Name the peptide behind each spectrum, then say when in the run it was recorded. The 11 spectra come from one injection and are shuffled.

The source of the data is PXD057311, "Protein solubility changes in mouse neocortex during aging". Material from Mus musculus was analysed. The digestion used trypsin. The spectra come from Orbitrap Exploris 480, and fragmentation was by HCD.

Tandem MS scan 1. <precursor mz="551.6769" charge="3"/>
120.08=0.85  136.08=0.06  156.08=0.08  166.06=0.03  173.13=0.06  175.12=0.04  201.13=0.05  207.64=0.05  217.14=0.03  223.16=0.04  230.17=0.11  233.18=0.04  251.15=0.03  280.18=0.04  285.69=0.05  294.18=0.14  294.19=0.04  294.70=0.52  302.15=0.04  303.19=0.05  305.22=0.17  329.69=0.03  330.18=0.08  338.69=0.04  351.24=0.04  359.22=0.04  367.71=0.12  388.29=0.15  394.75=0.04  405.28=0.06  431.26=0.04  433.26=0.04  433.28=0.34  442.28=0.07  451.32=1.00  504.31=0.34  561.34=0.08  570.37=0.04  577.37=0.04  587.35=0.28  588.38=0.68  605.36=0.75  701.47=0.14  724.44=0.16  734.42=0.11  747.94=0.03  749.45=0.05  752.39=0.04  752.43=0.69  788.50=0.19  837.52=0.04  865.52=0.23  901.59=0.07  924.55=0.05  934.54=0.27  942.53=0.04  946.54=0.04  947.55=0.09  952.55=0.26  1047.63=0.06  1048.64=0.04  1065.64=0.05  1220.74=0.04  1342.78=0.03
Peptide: (tmtpro)-QATFLSLHK(tmtpro), 99%
Explained peaks: 120.08 -> imm. F, 173.13 -> int. LS-CO, 201.13 -> int. LS, 223.16 -> int. LH-CO, 251.15 -> int. LH, 294.70 -> y2 2+, 305.22 -> whole tag, 351.24 -> y3 2+, 394.75 -> y4 2+, 405.28 -> a1, 433.28 -> b1, 451.32 -> y1, 504.31 -> b2, 570.37 -> y2-H2O, 577.37 -> a3, 587.35 -> b3-H2O, 588.38 -> y2, 605.36 -> b3, 701.47 -> y3, 724.44 -> a4, 734.42 -> b4-H2O, 752.43 -> b4, 788.50 -> y4, 837.52 -> a5, 865.52 -> b5, 901.59 -> y5, 924.55 -> a6, 934.54 -> b6-H2O, 952.55 -> b6, 1047.63 -> b7-H2O, 1065.64 -> b7, 1220.74 -> y8
Eluted at 80.6 min

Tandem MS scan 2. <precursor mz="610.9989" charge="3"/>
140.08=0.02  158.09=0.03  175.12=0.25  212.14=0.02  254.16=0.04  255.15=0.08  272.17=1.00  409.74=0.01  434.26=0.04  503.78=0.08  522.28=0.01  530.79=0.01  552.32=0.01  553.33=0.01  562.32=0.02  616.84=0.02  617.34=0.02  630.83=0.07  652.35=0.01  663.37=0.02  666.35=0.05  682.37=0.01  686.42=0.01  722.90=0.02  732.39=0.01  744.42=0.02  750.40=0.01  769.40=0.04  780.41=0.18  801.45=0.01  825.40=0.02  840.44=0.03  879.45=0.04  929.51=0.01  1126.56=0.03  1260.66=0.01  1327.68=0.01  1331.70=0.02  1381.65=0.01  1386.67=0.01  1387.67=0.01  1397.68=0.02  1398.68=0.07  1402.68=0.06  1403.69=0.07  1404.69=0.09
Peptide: (tmtpro)-ELRDQNAEALDPR, 99%
Explained peaks: 158.09 -> y1-NH3, 175.12 -> y1, 254.16 -> y2-H2O, 255.15 -> y2-NH3, 272.17 -> y2, 409.74 -> b4 2+, 434.26 -> b1, 522.28 -> b6-NH3 2+, 530.79 -> b6 2+, 630.83 -> b8 2+, 666.35 -> b9 2+, 686.42 -> b3-NH3, 722.90 -> b10 2+, 780.41 -> b11 2+, 801.45 -> b4-NH3, 929.51 -> b5-NH3, 1260.66 -> b8, 1331.70 -> b9
Eluted at 44.4 min

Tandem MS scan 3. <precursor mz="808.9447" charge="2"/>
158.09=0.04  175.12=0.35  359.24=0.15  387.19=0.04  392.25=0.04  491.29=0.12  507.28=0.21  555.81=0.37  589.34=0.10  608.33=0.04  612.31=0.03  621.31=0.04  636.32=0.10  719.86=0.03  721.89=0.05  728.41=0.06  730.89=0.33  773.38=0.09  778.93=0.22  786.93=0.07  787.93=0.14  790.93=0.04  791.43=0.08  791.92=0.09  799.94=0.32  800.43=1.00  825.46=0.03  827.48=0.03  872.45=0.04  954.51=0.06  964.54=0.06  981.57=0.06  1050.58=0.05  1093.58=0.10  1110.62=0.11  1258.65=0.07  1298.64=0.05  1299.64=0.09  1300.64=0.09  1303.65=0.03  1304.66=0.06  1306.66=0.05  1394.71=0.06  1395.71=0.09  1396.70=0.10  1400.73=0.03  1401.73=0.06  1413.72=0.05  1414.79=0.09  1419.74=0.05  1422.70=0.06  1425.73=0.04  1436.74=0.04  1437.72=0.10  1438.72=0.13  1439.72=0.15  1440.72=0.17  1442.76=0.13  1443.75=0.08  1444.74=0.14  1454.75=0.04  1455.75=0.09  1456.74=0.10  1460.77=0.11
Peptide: (tmtpro)-SDEHVRTELAR, 99%
Explained peaks: 158.09 -> y1-NH3, 175.12 -> y1, 359.24 -> y3, 392.25 -> b1, 491.29 -> y8 2+, 507.28 -> b2, 555.81 -> y9 2+, 589.34 -> y5, 608.33 -> a3, 621.31 -> b8-NH3 2+, 636.32 -> b3, 721.89 -> b10 2+, 728.41 -> y6-NH3, 773.38 -> b4, 799.94 -> precursor-H2O 2+, 800.43 -> precursor-NH3 2+, 827.48 -> y7-NH3, 872.45 -> b5, 964.54 -> y8-NH3, 981.57 -> y8, 1093.58 -> y9-NH3, 1110.62 -> y9, 1258.65 -> b8, 1425.73 -> b10-NH3, 1442.76 -> b10
Eluted at 15.3 min

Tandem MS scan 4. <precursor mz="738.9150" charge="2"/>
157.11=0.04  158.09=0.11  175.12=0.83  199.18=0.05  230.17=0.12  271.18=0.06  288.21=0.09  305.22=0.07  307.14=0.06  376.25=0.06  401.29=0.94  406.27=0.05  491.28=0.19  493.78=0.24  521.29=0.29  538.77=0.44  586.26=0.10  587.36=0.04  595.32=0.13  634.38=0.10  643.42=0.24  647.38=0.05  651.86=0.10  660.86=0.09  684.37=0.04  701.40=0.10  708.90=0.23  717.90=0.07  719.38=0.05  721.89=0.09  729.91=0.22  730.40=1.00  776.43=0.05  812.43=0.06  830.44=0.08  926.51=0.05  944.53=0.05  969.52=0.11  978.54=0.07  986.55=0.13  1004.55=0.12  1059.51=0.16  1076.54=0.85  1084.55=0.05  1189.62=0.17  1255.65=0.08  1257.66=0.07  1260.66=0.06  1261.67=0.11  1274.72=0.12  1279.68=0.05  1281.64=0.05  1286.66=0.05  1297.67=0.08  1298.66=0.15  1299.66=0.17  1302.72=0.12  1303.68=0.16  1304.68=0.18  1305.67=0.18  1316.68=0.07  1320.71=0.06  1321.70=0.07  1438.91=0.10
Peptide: (tmtpro)-ADRENADIIR, 99%
Explained peaks: 157.11 -> y1-H2O, 158.09 -> y1-NH3, 175.12 -> y1, 271.18 -> y2-NH3, 288.21 -> y2, 305.22 -> whole tag, 376.25 -> b1, 401.29 -> y3, 491.28 -> b2, 493.78 -> y8 2+, 538.77 -> b7 2+, 587.36 -> y5, 595.32 -> b8 2+, 647.38 -> b3, 651.86 -> b9 2+, 684.37 -> y6-NH3, 701.40 -> y6, 729.91 -> precursor-H2O 2+, 730.40 -> precursor-NH3 2+, 776.43 -> b4, 812.43 -> y7-H2O, 830.44 -> y7, 969.52 -> y8-NH3, 986.55 -> y8, 1059.51 -> b7-NH3, 1076.54 -> b7, 1084.55 -> y9-NH3, 1189.62 -> b8, 1274.72 -> a9, 1302.72 -> b9
Eluted at 26.8 min

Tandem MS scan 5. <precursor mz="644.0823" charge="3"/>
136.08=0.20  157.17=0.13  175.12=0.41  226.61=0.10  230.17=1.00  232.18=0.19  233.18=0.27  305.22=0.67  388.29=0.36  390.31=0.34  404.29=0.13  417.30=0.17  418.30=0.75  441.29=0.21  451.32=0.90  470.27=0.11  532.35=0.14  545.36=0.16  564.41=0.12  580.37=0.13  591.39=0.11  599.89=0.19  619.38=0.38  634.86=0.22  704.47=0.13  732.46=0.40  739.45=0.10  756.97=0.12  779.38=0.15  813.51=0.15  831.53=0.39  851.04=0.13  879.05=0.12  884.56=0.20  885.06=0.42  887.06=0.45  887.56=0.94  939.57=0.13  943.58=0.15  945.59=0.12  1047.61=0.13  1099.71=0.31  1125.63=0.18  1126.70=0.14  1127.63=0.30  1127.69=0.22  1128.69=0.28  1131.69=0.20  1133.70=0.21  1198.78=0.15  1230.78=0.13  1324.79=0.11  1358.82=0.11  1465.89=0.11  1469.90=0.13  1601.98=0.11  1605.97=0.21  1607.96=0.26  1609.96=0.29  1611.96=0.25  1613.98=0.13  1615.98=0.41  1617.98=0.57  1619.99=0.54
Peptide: (tmtpro)-LNSLVSEK(tmtpro)K(tmtpro), 99%
Explained peaks: 305.22 -> whole tag, 390.31 -> a1, 418.30 -> b1, 451.32 -> y1, 532.35 -> b2, 591.39 -> a3, 599.89 -> y5 2+, 619.38 -> b3, 704.47 -> a4, 732.46 -> b4, 756.97 -> y8 2+, 813.51 -> b5-H2O, 831.53 -> b5, 1047.61 -> b7, 1099.71 -> y4, 1198.78 -> y5
Eluted at 81.6 min

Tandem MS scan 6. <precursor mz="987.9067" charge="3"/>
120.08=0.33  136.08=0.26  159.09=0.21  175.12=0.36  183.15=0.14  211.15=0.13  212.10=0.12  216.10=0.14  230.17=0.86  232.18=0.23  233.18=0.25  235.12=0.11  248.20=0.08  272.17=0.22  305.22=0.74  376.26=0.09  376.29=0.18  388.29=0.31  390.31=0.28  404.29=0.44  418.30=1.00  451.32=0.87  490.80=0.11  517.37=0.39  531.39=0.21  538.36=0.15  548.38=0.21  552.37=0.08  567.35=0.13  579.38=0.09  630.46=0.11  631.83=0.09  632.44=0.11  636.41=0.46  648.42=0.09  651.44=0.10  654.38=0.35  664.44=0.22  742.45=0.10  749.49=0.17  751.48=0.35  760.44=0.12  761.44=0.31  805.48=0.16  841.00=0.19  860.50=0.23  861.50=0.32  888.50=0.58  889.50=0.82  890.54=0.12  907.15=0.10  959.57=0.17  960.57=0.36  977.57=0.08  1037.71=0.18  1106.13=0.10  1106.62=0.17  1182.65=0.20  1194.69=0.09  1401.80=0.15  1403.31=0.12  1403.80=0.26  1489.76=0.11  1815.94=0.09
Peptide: (tmtpro)-IVFSPEEAK(tmtpro)AVSSQMIGQK(tmtpro), 99%
Explained peaks: 120.08 -> imm. F, 305.22 -> whole tag, 390.31 -> a1, 418.30 -> b1, 451.32 -> y1, 517.37 -> b2, 579.38 -> y2, 636.41 -> y3, 664.44 -> b3, 749.49 -> y4, 751.48 -> b4, 805.48 -> b9 2+, 841.00 -> b10 2+, 890.54 -> b11 2+, 959.57 -> b6-H2O, 977.57 -> b6, 1106.13 -> y15 2+, 1106.62 -> b7, 1182.65 -> y8
Eluted at 91.5 min

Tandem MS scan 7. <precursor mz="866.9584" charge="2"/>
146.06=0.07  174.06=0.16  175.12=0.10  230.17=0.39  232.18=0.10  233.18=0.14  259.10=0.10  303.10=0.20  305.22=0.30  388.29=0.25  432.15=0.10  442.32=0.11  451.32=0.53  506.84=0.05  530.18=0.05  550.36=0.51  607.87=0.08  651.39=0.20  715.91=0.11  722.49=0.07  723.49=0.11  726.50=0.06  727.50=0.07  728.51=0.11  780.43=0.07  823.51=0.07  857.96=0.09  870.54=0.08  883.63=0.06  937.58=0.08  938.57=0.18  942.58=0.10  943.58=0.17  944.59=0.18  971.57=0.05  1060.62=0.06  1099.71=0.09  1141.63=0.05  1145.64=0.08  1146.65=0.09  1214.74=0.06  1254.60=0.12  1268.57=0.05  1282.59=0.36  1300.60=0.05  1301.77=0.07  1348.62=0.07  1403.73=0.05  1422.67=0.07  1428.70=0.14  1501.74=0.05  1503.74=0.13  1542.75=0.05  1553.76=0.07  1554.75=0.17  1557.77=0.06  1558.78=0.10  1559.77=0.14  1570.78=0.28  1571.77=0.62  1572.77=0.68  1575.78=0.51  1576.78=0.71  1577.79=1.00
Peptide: (ac)-MEESDSEK(tmtpro)K(tmtpro), 99%
Explained peaks: 146.06 -> a1, 174.06 -> b1, 303.10 -> b2, 305.22 -> whole tag, 432.15 -> b3, 451.32 -> y1, 550.36 -> y4 2+, 607.87 -> y5 2+, 651.39 -> y6 2+, 715.91 -> y7 2+, 780.43 -> y8 2+, 857.96 -> precursor-H2O 2+, 883.63 -> y2, 1099.71 -> y4, 1214.74 -> y5, 1254.60 -> a8, 1282.59 -> b8, 1301.77 -> y6
Eluted at 44.5 min

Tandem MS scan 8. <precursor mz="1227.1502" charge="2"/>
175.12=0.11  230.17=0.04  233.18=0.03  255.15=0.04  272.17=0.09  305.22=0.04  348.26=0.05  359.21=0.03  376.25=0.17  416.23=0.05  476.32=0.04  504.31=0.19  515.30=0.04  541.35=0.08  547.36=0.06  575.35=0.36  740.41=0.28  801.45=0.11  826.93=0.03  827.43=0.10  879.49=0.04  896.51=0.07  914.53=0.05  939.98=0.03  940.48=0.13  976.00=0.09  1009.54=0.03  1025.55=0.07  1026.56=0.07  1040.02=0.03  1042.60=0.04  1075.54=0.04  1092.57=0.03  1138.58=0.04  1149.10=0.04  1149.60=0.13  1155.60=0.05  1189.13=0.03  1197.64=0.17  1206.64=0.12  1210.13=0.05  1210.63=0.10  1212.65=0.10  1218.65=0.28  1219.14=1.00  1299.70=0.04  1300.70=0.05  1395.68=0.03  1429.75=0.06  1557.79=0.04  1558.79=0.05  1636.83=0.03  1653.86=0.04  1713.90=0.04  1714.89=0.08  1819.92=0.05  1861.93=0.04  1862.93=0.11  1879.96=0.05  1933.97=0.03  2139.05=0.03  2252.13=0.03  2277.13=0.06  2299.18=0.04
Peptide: (tmtpro)-AQAPELQQEEERPGAVGSPR, 99%
Explained peaks: 175.12 -> y1, 255.15 -> y2-NH3, 272.17 -> y2, 305.22 -> whole tag, 348.26 -> a1, 359.21 -> y3, 376.25 -> b1, 416.23 -> y4, 476.32 -> a2, 504.31 -> b2, 515.30 -> y5, 547.36 -> a3, 575.35 -> b3, 740.41 -> y8, 801.45 -> b5, 826.93 -> y15 2+, 879.49 -> y9-NH3, 896.51 -> y9, 914.53 -> b6, 939.98 -> y17 2+, 1025.55 -> y10, 1026.56 -> y10 isotope, 1042.60 -> b7, 1218.65 -> precursor-NH3 2+, 1299.70 -> b9, 1300.70 -> b9 isotope, 1557.79 -> b11, 1558.79 -> b11 isotope, 1713.90 -> b12, 1861.93 -> y17-NH3
Eluted at 50.2 min

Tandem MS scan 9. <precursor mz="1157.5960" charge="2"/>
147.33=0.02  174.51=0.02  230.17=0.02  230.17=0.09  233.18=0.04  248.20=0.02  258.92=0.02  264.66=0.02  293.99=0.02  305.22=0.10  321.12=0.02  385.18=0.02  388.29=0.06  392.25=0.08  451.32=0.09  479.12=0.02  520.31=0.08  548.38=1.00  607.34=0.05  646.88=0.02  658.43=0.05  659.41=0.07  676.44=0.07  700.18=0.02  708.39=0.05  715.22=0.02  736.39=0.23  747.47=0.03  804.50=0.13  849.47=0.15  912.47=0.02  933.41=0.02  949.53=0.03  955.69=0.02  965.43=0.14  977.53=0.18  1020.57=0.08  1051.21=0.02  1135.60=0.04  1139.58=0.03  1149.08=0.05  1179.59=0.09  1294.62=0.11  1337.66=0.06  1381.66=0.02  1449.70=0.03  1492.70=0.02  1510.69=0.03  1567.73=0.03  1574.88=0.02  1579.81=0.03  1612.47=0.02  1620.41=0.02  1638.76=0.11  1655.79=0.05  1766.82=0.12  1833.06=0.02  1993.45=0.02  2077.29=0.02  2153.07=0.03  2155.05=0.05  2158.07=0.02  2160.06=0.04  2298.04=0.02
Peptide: (tmtpro)-SQSELQSDDSEGAQPK(tmtpro), 99%
Explained peaks: 305.22 -> whole tag, 392.25 -> b1, 451.32 -> y1, 520.31 -> b2, 548.38 -> y2, 607.34 -> b3, 658.43 -> y3-H2O, 659.41 -> y3-NH3, 676.44 -> y3, 708.39 -> a4, 736.39 -> b4, 747.47 -> y4, 804.50 -> y5, 849.47 -> b5, 949.53 -> a6, 977.53 -> b6, 1020.57 -> y7, 1135.60 -> y8, 1149.08 -> precursor-NH3 2+, 1179.59 -> b8, 1294.62 -> b9, 1337.66 -> y10, 1381.66 -> b10, 1492.70 -> b11-H2O, 1510.69 -> b11, 1567.73 -> b12, 1638.76 -> b13, 1766.82 -> b14
Eluted at 45.6 min

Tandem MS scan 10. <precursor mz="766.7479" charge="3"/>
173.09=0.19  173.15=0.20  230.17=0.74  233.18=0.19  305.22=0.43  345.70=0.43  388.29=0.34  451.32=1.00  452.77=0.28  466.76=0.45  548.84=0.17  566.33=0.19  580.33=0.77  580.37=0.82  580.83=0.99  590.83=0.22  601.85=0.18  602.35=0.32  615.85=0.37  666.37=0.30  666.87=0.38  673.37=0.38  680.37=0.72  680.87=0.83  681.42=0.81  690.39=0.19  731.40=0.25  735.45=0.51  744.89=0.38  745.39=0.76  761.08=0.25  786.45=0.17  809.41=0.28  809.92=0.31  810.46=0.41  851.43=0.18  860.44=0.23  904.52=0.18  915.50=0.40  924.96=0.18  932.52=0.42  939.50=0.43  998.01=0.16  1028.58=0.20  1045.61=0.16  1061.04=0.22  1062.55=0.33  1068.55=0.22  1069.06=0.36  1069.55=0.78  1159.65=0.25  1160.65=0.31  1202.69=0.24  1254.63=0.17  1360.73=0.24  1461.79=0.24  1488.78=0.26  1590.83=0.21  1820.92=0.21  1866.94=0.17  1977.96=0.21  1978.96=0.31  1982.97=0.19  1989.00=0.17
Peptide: (tmtpro)-NRDLEINAEEETEK(tmtpro), 99%
Explained peaks: 305.22 -> whole tag, 345.70 -> b3 2+, 451.32 -> y1, 466.76 -> b5 2+, 580.33 -> b7 2+, 580.37 -> y2, 580.83 -> b7 2+ isotope, 615.85 -> b8 2+, 673.37 -> b3-NH3, 680.37 -> b9 2+, 680.87 -> b9 2+ isotope, 681.42 -> y3, 690.39 -> b3, 744.89 -> b10 2+, 761.08 -> precursor-NH3 3+, 786.45 -> b4-NH3, 809.41 -> b11 2+, 809.92 -> b11 2+ isotope, 810.46 -> y4, 904.52 -> a5, 915.50 -> b5-NH3, 932.52 -> b5, 939.50 -> y5, 1028.58 -> b6-NH3, 1045.61 -> b6, 1068.55 -> y6, 1159.65 -> b7, 1160.65 -> b7 isotope, 1488.78 -> b10, 1590.83 -> y11-H2O
Eluted at 59.2 min

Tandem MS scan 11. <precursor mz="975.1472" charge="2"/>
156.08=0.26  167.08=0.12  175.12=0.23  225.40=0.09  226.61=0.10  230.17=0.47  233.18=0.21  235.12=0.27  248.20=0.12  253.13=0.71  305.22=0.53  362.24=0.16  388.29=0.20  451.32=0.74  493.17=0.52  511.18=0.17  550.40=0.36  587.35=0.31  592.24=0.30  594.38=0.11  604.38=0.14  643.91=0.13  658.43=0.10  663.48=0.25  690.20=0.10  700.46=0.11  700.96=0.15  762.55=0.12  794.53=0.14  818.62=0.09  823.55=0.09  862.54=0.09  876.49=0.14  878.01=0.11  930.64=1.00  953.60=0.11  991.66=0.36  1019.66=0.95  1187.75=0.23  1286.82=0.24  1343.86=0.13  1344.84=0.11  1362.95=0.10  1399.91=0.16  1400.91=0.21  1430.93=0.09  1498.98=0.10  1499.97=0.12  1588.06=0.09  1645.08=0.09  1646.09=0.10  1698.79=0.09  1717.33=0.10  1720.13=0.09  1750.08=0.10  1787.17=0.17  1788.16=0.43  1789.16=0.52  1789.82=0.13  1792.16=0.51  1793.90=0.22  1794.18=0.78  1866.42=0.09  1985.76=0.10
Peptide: (tmtpro)-GPQK(tmtpro)PAVLVK(tmtpro), 99%
Explained peaks: 305.22 -> whole tag, 362.24 -> b1, 451.32 -> y1, 550.40 -> y2, 587.35 -> b3, 594.38 -> b6 2+, 643.91 -> b7 2+, 658.43 -> int. PQK(tmtpro), 663.48 -> y3, 700.46 -> b8 2+, 700.96 -> b8 2+ isotope, 762.55 -> y4, 794.53 -> y9 2+, 930.64 -> y6, 991.66 -> a4, 1019.66 -> b4, 1187.75 -> b6, 1286.82 -> b7, 1362.95 -> y7, 1399.91 -> b8, 1400.91 -> b8 isotope, 1498.98 -> b9, 1499.97 -> b9 isotope, 1588.06 -> y9
Eluted at 72.7 min